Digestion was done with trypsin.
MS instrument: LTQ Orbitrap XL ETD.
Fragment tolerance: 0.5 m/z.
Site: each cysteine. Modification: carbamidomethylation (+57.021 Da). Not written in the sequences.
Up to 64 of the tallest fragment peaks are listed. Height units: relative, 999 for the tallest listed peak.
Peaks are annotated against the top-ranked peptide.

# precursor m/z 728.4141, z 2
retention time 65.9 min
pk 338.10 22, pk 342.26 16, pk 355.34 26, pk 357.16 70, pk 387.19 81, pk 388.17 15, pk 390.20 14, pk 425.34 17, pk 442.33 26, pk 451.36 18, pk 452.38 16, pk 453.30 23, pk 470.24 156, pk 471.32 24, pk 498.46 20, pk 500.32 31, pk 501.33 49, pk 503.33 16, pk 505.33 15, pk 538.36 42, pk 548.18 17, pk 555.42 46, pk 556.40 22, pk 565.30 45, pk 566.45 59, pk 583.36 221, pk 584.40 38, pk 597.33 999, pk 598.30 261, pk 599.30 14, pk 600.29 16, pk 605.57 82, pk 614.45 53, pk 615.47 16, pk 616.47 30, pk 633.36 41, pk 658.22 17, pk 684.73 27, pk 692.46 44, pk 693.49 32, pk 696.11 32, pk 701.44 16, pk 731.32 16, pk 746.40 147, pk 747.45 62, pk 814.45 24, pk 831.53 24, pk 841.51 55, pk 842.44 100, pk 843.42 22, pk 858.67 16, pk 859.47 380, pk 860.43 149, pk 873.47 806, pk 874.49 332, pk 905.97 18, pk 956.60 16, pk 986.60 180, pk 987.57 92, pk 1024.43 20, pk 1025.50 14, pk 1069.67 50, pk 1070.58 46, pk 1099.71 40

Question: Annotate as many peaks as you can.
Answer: 387.19 y3; 500.32 y4; 597.33 y5; 873.47 y7; 986.60 y8; 1099.71 y9; 614.45 y10++; 357.16 b3; 470.24 b4; 583.36 b5; 746.40 b6; 859.47 b7; 1069.67 b9; 692.46 y6-H2O; 605.57 y10-H2O++; 453.30 b4-NH3; 565.30 b5-H2O; 566.45 b5-NH3; 841.51 b7-H2O; 842.44 b7-NH3; 442.33 a4; 555.42 a5; 831.53 a7; 388.17 y3 isotope; 471.32 b4 isotope; 584.40 b5 isotope; 598.30 y5 isotope; 747.45 b6 isotope; 843.42 b7-NH3 isotope; 860.43 b7 isotope; 874.49 y7 isotope; 987.57 y8 isotope

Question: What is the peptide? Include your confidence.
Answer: LDQLIYIPLPDR
ID confidence: high, 99%

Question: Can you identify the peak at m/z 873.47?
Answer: mz=873.47; ion=y7; description=the last 7 residues (YIPLPDR), charge 1+

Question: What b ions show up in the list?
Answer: b3, b4, b5, b6, b7 and b9.